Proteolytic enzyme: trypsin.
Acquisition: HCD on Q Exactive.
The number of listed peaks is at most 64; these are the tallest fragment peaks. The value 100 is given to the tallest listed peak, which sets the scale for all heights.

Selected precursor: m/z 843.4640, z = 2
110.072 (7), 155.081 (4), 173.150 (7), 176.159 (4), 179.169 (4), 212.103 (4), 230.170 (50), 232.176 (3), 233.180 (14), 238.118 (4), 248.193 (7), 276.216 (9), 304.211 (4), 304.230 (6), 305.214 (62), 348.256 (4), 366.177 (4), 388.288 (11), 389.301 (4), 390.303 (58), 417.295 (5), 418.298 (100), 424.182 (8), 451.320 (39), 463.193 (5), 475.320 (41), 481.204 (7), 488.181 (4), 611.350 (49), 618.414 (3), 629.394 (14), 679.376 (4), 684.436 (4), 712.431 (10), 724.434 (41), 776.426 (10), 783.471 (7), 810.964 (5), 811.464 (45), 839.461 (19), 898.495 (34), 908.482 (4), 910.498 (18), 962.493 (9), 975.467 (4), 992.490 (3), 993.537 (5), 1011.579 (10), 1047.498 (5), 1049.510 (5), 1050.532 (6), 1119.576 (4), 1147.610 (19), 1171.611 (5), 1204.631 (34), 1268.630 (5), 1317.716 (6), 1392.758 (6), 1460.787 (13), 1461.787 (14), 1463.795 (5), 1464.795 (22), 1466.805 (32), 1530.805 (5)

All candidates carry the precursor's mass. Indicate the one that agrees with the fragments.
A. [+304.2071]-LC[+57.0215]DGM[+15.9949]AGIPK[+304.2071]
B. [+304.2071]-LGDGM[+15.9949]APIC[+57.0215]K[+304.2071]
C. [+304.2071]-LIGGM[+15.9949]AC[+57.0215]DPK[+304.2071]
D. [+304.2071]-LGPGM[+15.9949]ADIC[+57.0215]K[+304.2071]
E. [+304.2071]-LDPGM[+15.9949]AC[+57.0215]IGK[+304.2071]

D, sequence [+304.2071]-LGPGM[+15.9949]ADIC[+57.0215]K[+304.2071]. Matched b and y fragment ions: 3 for A, 7 for B, 3 for C, 11 for D and 3 for E.

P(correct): 99%
Matched peaks: 451.320 -> y1 +K[+304.2071], 611.350 -> y2 +C[+57.0215], 724.434 -> y3 +I, 839.461 -> y4 +D, 910.498 -> y5 +A, 1268.630 -> y9, 418.298 -> b1 +[+304.2071]-L, 475.320 -> b2 +G, 629.394 -> b4 +PG, 776.426 -> b5 +M[+15.9949], 962.493 -> b7 +AD, 993.537 -> y6-CH4SO, 1147.610 -> y8-CH4SO, 1204.631 -> y9-CH4SO, 712.431 -> b5-CH4SO, 783.471 -> b6-CH4SO, 898.495 -> b7-CH4SO, 1011.579 -> b8-CH4SO, 1171.611 -> b9-CH4SO, 390.303 -> a1, 811.464 -> p-CH4SO 2+, 155.081 -> int(GP), 212.103 -> int(GPG), 488.181 -> int(PGM[+15.9949]AD), 305.214 -> intact tag